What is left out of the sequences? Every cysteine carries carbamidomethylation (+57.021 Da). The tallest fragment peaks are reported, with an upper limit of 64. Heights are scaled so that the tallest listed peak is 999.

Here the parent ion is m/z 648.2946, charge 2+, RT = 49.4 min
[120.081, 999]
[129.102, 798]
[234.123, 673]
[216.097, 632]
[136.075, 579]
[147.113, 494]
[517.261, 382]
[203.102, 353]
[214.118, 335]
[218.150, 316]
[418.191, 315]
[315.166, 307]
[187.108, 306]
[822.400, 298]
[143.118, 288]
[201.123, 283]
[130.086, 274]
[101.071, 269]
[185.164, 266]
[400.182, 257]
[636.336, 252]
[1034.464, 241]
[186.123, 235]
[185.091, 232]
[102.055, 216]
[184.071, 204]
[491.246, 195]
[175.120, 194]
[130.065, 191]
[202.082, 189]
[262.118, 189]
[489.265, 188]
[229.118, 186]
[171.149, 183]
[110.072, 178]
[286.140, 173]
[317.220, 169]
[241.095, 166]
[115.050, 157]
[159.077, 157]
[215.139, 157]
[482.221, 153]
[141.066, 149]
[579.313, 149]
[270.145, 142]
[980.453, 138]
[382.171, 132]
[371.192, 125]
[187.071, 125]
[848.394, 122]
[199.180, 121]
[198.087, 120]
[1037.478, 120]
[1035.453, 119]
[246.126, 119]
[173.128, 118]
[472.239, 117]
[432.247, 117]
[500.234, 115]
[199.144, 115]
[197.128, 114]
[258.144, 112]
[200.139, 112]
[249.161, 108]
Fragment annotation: y1 at 147.113, y2 at 218.150, y3 at 317.220, y4 at 432.247, y5 at 579.313, y6 at 636.336, y8 at 822.400, y11 at 1037.478, b2 at 115.050, b3 at 202.082, y1-H2O at 129.102, y1-NH3 at 130.086, y2-H2O at 200.139, y2-NH3 at 201.123, y10-NH3^2 at 482.221, b3-H2O at 184.071, b4-H2O at 241.095, internal-GGT-H2O at 198.087, internal-GGT at 216.097, internal-DVA at 286.140, imm E at 102.055, imm F at 120.081
Assignment: GGSGGGTGEGFDVAK, probability 99%
Molecular formula: C53H82N16O22; Backbone bonds with an ion: 10 of 14; From protein: Developmentally-regulated GTP-binding protein 1 (drg1, Q7T340); Protein positions: 46-60; Neutral mass: 1294.575 Da; Residues the ladder does not order: G5-T7, G8-E9

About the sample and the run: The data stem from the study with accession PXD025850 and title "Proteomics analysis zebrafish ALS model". The sample derives from Danio rerio. Sample details: material: whole larvae; time: 6 days post fertilization. The protease here was trypsin. Data were collected on Q Exactive.